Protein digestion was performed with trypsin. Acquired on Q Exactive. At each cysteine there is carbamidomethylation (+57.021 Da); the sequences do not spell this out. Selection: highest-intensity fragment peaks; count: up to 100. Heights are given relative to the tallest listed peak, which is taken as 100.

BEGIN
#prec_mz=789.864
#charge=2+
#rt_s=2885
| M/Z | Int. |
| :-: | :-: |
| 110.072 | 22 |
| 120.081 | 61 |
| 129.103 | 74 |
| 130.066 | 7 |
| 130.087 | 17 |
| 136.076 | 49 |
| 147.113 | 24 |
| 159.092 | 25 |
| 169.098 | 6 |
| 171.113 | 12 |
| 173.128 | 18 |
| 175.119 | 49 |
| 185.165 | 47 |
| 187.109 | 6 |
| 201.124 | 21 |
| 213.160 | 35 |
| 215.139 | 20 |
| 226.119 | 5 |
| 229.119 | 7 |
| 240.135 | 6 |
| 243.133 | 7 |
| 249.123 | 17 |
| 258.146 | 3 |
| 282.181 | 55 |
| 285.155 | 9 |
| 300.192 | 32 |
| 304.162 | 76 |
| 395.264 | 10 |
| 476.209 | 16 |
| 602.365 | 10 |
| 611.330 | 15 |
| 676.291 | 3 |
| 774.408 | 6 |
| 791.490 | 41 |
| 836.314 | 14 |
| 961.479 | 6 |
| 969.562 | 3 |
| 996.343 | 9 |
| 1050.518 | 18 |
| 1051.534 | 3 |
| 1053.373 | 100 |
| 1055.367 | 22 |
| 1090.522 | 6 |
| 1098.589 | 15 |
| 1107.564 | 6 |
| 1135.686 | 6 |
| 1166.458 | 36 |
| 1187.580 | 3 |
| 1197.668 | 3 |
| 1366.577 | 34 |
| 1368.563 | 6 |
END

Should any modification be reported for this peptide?
Nope.

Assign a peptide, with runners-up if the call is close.
IVSLIGCCAEGDER (prob. 0.99)

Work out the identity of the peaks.
169.098 internal VS-H2O, 171.113 internal IG, 173.128 internal SL-CO, 175.119 y1, 185.165 a2, 187.109 internal VS, 201.124 internal SL, 213.160 b2, 282.181 b3-H2O, 300.192 b3, 304.162 y2, 395.264 b4-H2O, 476.209 y4, 676.291 y6, 836.314 y7, 1053.373 y9, 1166.458 y10, 1366.577 y12